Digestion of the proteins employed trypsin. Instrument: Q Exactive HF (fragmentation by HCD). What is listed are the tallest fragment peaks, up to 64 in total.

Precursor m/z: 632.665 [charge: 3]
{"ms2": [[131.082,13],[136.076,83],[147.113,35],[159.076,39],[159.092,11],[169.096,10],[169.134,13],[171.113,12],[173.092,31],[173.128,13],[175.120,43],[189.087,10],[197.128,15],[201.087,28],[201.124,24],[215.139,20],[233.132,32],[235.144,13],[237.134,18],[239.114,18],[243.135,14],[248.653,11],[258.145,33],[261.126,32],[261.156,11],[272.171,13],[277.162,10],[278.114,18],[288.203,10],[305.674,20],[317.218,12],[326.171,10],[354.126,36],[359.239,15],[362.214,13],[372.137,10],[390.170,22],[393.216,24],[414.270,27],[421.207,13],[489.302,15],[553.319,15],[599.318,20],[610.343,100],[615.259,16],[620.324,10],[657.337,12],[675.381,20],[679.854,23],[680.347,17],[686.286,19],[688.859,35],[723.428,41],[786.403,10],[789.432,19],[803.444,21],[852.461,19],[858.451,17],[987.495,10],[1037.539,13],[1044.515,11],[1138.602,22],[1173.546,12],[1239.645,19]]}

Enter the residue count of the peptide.
18 residues long.

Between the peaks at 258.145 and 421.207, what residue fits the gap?
Gap of 163.062 observed, consistent with residue mass 163.063 for tyrosine (Y).

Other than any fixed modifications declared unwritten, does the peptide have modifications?
No, there is none to report.

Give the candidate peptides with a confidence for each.
1. TGVYVHTTGQELGGHAIR (99%)

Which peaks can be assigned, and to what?
y1	175.120
y2	288.203
y3	359.239
y4++	248.653
y5	553.319
y5++	277.162
y6	610.343
y6++	305.674
y7	723.428
y7++	362.214
y8	852.461
y10	1037.539
y11	1138.602
y12	1239.645
y12++	620.324
y13++	688.859
b2	159.076
b3	258.145
b4	421.207
b6	657.337
b10	1044.515
b11	1173.546
y13-H2O++	679.854
y13-NH3++	680.347
a2	131.082
a4	393.216
internal LG	171.113
internal EL-CO	215.139
internal VH	237.134
internal HT	239.114
internal EL	243.135
Y immonium	136.076

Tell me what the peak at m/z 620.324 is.
The m/z 620.324 peak is y12++, meaning the last 12 residues (TTGQELGGHAIR), charge 2+.

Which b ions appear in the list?
b2, b3, b4, b6, b10 and b11.

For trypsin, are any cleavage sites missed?
None present.

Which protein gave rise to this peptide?
Cathepsin B-like cysteine proteinase 4 (cpr-4, P43508, Caenorhabditis elegans), residues 267 to 284.